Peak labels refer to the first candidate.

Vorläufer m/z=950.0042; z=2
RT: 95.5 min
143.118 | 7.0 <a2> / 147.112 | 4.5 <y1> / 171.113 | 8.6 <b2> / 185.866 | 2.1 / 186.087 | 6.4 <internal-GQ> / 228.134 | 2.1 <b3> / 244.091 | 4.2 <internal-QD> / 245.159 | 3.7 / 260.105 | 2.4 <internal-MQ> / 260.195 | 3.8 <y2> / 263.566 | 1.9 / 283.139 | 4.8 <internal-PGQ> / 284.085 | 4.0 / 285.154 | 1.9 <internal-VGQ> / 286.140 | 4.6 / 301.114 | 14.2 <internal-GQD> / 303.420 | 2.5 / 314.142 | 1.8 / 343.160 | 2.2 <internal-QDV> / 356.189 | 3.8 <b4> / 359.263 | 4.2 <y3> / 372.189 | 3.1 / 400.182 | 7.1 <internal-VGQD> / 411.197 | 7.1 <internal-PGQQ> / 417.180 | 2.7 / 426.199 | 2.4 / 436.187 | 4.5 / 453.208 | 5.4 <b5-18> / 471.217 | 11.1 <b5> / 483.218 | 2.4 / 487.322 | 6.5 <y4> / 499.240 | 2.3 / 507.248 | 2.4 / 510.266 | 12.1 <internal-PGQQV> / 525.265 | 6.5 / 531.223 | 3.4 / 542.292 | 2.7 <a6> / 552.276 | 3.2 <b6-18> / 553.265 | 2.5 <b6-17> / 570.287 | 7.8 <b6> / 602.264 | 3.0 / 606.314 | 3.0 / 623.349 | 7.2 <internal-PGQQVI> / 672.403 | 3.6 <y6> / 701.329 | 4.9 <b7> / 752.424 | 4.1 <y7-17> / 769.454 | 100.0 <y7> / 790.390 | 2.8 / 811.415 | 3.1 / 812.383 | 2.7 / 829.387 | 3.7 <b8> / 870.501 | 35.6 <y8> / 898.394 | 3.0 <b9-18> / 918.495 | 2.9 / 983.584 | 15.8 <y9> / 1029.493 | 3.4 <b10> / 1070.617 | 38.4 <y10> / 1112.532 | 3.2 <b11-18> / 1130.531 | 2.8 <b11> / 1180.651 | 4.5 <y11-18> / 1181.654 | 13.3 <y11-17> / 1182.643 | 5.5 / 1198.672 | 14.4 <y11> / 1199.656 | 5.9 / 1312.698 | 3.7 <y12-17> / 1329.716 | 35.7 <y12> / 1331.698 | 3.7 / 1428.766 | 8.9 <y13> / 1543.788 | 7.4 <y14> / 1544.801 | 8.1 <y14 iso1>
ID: AVGQDVMQSLTPGQQVIK - 0.99
Modified residues: none | Molecular formula: C81H139N23O27S | Matched intensity: 85% | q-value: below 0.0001 | Species: Bacillus atrophaeus | Neutral mass: 1897.994 Da | Order not fixed by the main ion series: A1-V2, G13-Q14

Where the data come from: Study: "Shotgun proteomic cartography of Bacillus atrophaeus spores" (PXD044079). organism=Bacillus atrophaeus ATCC 9372. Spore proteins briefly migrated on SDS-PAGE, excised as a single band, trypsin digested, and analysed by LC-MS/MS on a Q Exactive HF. The sample: strain: ATCC 9372; material: spores; extract: SDS-PAGE single band, trypsin digest. Cleavage enzyme: trypsin. Mass spectrometer: Q Exactive HF.